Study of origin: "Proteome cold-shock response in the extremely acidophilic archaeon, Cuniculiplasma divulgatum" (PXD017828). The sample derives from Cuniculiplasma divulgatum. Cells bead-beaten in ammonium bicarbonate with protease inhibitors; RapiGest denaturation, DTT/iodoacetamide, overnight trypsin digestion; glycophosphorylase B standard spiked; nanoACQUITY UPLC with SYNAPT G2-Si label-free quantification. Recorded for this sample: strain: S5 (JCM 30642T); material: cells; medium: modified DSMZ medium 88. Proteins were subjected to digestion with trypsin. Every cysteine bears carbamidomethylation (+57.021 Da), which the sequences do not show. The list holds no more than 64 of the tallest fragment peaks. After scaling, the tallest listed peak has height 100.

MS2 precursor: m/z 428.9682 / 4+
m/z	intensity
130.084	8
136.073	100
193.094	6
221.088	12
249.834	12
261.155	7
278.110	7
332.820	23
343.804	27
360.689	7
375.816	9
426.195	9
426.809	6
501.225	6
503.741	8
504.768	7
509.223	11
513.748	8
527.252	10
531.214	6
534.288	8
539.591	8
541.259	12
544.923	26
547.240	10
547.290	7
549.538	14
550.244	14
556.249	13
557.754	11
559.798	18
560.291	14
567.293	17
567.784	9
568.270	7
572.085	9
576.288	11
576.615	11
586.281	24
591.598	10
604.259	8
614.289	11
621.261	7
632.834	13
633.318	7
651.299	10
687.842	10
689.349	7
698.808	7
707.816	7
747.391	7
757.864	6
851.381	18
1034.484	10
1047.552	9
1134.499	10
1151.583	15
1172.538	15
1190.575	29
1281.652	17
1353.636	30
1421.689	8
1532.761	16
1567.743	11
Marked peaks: -
Best match: unassigned
Precursor neutral mass: 1711.844 Da